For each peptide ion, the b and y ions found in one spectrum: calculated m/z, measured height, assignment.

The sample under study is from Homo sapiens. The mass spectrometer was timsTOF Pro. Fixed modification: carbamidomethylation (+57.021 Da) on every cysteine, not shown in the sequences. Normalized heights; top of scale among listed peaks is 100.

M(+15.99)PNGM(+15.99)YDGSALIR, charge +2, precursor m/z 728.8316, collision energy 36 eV
245.0954	47	b2
288.2030	37	y2
359.1384	28	b3
401.2871	35	y3
416.1598	54	b4
472.3242	34	y4
559.3562	41	y5
563.1953	44	b5
616.3777	100	y6
726.2585	17	b6
731.4046	89	y7
841.2855	31	b7
894.4680	64	y8
898.3069	32	b8
1041.5034	5	y9
1056.3761	38	b10
1098.5248	48	y10
1169.4602	32	b11
1212.5677	27	y11

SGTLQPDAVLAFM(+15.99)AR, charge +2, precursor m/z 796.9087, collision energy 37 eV
246.1084	86	b3
359.1925	73	b4
393.1915	24	y3
487.2511	100	b5
540.2599	34	y4
584.3038	39	b6
611.2970	42	y5
699.3308	26	b7
724.3810	33	y6
823.4495	52	y7
869.4363	11	b9
894.4866	49	y8
1009.5135	48	y9
1106.5663	69	y10
1234.6249	59	y11

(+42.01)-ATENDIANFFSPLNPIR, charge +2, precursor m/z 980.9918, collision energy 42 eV
344.1452	33	b3
385.2558	80	y3
458.1881	26	b4
499.2987	60	y4
573.2151	81	b5
612.3828	32	y5
686.2991	100	b6
709.4355	72	y6
757.3363	22	b7
796.4676	75	y7
871.3792	18	b8
943.5359	12	y8
1018.4476	30	b9
1090.6044	18	y9
1165.5160	12	b10
1204.6473	25	y10
1252.5481	14	b11
1275.6844	31	y11
1388.7686	36	y12

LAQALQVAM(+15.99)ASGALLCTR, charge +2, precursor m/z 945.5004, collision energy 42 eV
313.1870	49	b3
384.2242	100	b4
436.1973	61	y3
497.3082	68	b5
549.2814	31	y4
625.3668	39	b6
662.3654	31	y5
724.4352	39	b7
733.4025	18	y6
790.4240	47	y7
795.4723	70	b8
877.4560	40	y8
942.5077	18	b9
948.4931	37	y9
1013.5449	16	b10
1095.5286	32	y10
1100.5769	8	b11
1157.5983	17	b12
1166.5657	64	y11
1265.6340	15	y12
1393.6926	18	y13